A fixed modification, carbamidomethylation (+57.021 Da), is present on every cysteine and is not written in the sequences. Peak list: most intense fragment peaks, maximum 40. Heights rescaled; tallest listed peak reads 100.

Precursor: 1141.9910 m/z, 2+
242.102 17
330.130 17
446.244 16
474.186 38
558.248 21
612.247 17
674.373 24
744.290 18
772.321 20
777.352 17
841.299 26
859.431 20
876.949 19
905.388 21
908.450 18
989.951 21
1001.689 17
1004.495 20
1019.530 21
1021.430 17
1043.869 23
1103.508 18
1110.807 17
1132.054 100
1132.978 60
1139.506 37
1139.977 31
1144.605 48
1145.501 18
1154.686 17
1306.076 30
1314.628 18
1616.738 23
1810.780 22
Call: KDDDHDDELEYSPFMGIEK
Confidence: uncertain
Observed mass: 2281.967 Da
What each peak is: 474.186 is b4; 841.299 is b7; 905.388 is y15^2; 908.450 is y8; 1132.978 is precursor-H2O^2

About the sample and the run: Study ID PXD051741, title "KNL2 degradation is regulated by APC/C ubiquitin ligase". The sample under study is from Arabidopsis thaliana. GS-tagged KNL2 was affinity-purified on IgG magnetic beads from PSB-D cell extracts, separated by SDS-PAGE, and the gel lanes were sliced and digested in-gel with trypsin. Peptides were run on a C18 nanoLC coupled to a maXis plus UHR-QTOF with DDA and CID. The sample: extract: IgG bead affinity purification, in-gel tryptic digest. The peptides result from digestion with trypsin. The mass spectrometer used for acquisition was maXis.